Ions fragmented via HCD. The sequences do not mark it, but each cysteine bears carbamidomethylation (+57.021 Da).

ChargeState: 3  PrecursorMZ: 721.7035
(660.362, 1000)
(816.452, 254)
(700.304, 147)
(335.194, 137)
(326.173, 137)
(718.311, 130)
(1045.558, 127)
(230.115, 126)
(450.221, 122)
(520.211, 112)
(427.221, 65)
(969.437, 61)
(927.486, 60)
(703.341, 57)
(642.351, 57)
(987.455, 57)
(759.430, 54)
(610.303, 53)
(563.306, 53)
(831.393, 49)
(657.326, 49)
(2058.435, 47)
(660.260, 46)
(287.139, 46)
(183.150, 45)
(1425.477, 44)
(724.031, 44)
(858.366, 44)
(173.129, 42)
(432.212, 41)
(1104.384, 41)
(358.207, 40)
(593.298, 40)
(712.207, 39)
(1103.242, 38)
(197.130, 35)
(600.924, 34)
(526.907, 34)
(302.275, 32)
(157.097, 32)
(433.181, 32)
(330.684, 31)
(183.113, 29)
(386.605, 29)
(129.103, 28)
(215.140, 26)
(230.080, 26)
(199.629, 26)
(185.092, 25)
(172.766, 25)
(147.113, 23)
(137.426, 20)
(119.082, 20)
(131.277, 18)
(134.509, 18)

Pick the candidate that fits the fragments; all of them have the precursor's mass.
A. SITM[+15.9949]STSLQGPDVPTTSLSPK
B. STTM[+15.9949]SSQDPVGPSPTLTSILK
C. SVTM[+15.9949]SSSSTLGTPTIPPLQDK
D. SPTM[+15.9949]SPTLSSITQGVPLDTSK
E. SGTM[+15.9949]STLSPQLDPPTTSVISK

Answer: D (SPTM[+15.9949]SPTLSSITQGVPLDTSK). b and y ions matched in the spectrum: 1 for A, 1 for B, 1 for C, 14 for D and 1 for E.

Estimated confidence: 99%
Fragment matches:
- y1-H2O, 129.103
- y1, 147.113
- a2, 157.097
- b2, 185.092
- internal-VP, 197.130
- internal-TL, 215.140
- internal-TQ, 230.115
- internal-TQG, 287.139
- internal-PLD, 326.173
- y6²⁺, 330.684
- y3, 335.194
- internal-PLDT, 427.221
- y4-H2O, 432.212
- b4, 433.181
- y4, 450.221
- b5, 520.211
- y5, 563.306
- y6-H2O, 642.351
- y6, 660.362
- b7-H2O, 700.304
- b7, 718.311
- y7, 759.430
- y8, 816.452
- b8, 831.393
- y9-NH3, 927.486
- b10-H2O, 987.455
- y10, 1045.558